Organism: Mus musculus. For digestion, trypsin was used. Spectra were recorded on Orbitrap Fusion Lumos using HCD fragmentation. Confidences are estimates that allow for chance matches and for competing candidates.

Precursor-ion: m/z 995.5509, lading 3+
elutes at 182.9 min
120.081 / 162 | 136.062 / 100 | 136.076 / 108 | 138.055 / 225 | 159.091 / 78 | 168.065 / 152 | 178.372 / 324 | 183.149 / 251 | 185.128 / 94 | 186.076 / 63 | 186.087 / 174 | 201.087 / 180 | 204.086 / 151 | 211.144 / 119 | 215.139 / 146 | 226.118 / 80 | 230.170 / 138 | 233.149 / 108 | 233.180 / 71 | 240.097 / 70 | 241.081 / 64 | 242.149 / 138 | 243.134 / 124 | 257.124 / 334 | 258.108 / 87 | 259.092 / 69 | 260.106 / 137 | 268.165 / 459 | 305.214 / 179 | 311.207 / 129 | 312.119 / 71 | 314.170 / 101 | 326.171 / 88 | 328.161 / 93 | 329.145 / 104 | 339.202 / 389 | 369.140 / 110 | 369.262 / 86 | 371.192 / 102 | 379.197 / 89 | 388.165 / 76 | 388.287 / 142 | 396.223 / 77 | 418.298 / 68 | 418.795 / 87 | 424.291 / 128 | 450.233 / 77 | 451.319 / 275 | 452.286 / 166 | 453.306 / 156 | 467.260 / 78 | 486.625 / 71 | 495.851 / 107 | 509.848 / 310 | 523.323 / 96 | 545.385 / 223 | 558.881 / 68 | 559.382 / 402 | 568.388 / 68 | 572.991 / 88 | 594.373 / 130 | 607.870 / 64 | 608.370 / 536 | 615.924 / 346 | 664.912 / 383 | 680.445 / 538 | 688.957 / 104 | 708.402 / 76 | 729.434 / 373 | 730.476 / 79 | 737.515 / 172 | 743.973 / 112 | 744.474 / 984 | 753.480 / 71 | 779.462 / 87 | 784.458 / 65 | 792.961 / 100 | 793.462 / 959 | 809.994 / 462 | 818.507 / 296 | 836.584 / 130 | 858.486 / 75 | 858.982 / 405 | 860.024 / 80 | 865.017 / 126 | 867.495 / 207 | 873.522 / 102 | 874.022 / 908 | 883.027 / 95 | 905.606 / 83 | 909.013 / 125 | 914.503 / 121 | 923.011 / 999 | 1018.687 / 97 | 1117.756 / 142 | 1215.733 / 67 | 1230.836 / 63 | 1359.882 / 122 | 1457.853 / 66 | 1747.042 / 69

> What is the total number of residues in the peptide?
The peptide has 22 residues.

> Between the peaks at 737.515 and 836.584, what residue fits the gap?
A gap of 99.069 fits valine (V), residue mass 99.068.

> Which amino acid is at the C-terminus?
Threonine, i.e. T.

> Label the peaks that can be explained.
y2 +LT 233.149, b1 +[+304.2071]-K[+304.2071] 737.515, b1^2 369.262, b2 +V 836.584, b2^2 418.795, b5 +S[+79.9663]LV 1215.733, b5^2 608.370, b6^2 +L 664.912, b7 +E 1457.853, b7^2 729.434, b8^2 +Q 793.462, b9^2 +M 858.982, b10^2 +Q 923.011, y2-H2O 215.139, b3-H3PO4 905.606, b3-H3PO4^2 453.306, b4-H3PO4 1018.687, b4-H3PO4^2 509.848, b5-H3PO4 1117.756, b5-H3PO4^2 559.382, b6-H3PO4 1230.836, b6-H3PO4^2 615.924, b7-H3PO4 1359.882, b7-H3PO4^2 680.445, b8-H3PO4^2 744.474, b8-H2O^2 784.458, b9-H3PO4^2 809.994, b10-H3PO4 1747.042, b10-H3PO4^2 874.022, b10-NH3^2 914.503, int(PL-CO) 183.149, int(AL) 185.128, int(GQ) 186.087, int(AE) 201.087, int(PL) 211.144, int(QP) 226.118, int(EQ-H2O) 240.097, int(LGA) 242.149, int(LE) 243.134, int(AGQ) 257.124, int(EQ) 258.108, int(QM) 260.106, int(PLG) 268.165, int(AEL) 314.170, int(AGQA) 328.161, int(QAE) 329.145, int(QPL) 339.202, int(LEQ) 371.192, int(QMQ) 388.165, int(QPLG) 396.223, int(PLGAL) 452.286, int(PLGALA) 523.323, intact tag 305.214

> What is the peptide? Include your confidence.
[+304.2071]-K[+304.2071]VS[+79.9663]LVLEQMQPLGALAGQAELT
Posterior probability: 0.99
Not ruled out: n/a

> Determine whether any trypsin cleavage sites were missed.
Yes, 1: after K1.

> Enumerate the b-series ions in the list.
b1, b2, b5, b6, b7, b8, b9 and b10.